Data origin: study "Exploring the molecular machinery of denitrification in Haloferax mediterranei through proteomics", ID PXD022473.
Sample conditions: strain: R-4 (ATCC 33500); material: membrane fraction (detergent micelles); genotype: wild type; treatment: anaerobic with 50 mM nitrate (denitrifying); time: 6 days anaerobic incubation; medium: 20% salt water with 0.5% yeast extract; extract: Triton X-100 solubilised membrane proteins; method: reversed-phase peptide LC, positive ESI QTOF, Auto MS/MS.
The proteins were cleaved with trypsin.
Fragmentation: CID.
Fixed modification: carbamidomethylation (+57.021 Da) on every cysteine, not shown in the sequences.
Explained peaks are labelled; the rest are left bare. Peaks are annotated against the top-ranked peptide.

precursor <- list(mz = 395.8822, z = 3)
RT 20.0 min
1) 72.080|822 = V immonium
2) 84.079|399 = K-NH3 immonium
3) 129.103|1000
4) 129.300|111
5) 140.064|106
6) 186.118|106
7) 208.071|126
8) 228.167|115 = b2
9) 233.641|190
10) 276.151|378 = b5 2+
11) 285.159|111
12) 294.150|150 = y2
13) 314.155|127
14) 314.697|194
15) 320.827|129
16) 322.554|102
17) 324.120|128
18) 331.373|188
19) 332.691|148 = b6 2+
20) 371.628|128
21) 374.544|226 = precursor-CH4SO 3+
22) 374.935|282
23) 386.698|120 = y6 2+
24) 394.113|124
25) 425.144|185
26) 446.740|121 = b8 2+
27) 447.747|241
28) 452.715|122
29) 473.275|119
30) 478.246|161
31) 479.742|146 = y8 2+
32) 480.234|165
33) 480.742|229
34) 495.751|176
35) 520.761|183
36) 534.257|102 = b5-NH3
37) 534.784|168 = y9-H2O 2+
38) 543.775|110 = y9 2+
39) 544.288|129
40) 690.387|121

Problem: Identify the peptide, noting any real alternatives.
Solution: VKGEHLDIM(ox)K, 0.99

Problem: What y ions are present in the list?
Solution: y2, y6, y8 and y9.

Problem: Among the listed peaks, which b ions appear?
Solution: b2, b5, b6 and b8.

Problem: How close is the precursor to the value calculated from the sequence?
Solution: Calculated m/z 395.8814 implies an error of +2.0 ppm.